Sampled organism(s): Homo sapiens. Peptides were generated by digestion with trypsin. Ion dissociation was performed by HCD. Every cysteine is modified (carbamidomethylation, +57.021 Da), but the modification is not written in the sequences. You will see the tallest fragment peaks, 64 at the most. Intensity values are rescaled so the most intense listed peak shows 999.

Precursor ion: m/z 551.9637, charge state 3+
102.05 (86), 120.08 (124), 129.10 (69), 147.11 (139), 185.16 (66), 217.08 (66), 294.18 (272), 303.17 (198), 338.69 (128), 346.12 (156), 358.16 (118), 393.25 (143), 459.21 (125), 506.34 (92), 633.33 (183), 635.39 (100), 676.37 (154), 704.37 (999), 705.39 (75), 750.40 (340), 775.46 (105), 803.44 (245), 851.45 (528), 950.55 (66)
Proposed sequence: LDRTFAVTDELVFK
Confidence: confident
Modified residues: none; Molecular formula: C76H120N18O23; Mass error: -4.9 ppm; Explained intensity: 81%; Bond coverage: 8 of 13; From protein: Coiled-coil domain-containing protein 22 (CCDC22, O60826); Location: 532-545; Observed mass: 1652.869 Da
Annotation: 102.05 = imm. E | 120.08 = imm. F | 129.10 = y1-18 | 147.11 = y1 | 217.08 = int TD | 294.18 = y2 | 346.12 = int TDE | 358.16 = int DEL | 393.25 = y3 | 506.34 = y4 | 633.33 = b5 | 676.37 = a6 | 704.37 = b6 | 750.40 = y6 | 803.44 = b7 | 851.45 = y7